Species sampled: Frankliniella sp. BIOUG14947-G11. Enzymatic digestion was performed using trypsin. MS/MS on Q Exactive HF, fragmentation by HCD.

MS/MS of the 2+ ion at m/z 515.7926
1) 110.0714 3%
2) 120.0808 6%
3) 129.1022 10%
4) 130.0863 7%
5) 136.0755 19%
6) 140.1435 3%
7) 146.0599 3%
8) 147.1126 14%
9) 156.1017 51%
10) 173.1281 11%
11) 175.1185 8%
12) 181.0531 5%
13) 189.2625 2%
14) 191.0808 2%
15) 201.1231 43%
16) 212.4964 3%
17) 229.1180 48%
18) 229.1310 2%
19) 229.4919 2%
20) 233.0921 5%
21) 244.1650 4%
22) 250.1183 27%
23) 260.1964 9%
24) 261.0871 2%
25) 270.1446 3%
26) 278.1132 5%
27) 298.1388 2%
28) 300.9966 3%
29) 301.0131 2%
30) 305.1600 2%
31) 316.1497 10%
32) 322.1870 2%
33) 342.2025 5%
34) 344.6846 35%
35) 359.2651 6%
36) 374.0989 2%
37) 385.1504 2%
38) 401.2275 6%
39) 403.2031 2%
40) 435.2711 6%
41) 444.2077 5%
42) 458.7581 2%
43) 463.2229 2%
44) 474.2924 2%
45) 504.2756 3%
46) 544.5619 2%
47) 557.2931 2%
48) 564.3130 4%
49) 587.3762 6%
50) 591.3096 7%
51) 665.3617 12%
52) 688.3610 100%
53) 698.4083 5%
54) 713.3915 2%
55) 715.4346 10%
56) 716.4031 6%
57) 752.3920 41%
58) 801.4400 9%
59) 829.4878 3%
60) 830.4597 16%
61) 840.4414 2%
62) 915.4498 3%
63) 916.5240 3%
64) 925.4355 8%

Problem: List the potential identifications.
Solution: K[+72.0211]DQLDVLK [0.90]

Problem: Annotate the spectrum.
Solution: 830.46 y7 | 147.11 y1 | 173.13 a1 | 715.43 y6 | 129.10 y1-H2O | 316.15 b2 | 260.20 y2 | 130.09 y1-NH3 | 587.38 y5 | 359.27 y3 | 698.41 y6-NH3 | 444.21 b3 | 270.14 b4-H2O²⁺ | 474.29 y4 | 557.29 b4 | 298.14 b2-H2O

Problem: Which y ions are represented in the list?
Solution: y1, y2, y3, y4, y5, y6 and y7.

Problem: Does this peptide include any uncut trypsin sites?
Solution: Missed cleavages: none.